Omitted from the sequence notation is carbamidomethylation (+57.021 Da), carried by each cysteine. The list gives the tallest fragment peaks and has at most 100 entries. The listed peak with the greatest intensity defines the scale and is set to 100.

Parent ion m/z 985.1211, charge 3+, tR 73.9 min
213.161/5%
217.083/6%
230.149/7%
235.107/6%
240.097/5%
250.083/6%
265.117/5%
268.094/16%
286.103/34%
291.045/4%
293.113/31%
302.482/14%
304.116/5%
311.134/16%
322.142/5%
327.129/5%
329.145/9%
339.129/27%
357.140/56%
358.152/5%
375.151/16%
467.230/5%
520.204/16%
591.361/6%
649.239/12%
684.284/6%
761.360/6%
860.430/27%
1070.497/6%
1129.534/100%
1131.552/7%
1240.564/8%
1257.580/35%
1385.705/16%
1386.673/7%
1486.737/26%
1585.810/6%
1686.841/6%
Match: ESSAYEVEEDGATVTKQPGDVFFYER (90%)
Elemental formula: C130H189N31O48 | Error: +3.8 ppm | Residues the ladder does not order: E1-S2, Y5-A12, P18-D20, Y24-R26
What each peak is: 217.083 (b2), 230.149 (int TK), 235.107 (int AY), 265.117 (int YE-28), 286.103 (b3-18), 293.113 (int YE), 304.116 (b3), 322.142 (int SAY), 357.140 (b4-18), 375.151 (b4), 467.230 (y3), 520.204 (b5-18), 649.239 (b6-18), 761.360 (y5), 860.430 (y6), 1129.534 (y9), 1240.564 (y10-17), 1257.580 (y10), 1385.705 (y11), 1486.737 (y12), 1585.810 (y13), 1686.841 (y14)

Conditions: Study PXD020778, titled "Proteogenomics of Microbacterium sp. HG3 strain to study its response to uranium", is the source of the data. Sample source (organism): Microbacterium sp. Protein digestion was performed with trypsin. Instrument for these spectra: Q Exactive HF.